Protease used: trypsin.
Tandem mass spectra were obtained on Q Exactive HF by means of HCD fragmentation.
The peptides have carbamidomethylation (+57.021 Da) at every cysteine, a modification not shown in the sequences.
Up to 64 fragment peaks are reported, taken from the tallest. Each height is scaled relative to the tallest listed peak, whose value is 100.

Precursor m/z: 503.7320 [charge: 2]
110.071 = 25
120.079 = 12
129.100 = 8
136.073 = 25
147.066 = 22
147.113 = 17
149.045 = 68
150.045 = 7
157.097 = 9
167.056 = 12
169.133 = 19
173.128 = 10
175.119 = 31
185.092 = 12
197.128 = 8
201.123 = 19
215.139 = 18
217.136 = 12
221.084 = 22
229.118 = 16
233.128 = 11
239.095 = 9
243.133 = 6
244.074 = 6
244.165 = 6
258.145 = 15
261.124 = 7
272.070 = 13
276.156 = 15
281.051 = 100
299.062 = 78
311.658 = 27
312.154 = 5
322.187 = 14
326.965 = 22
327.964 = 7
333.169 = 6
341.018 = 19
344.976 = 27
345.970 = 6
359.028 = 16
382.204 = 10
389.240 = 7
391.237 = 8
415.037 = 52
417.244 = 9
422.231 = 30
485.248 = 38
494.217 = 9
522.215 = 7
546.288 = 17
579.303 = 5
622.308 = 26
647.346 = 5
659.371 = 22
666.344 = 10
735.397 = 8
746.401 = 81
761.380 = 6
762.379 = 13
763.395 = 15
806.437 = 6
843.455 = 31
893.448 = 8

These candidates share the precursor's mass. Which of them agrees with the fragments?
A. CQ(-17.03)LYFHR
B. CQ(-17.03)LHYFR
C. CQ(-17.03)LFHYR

B
The b and y ion matches total 5 for A, 8 for B and 5 for C.

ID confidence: fairly confident
Interpreted peaks:
mz,ion
110.07,imm H
120.08,imm F
136.07,imm Y
175.12,y1
244.07,a2
272.07,b2
311.66,y4++
322.19,y2
485.25,y3
494.22,a4
522.22,b4
622.31,y4
735.40,y5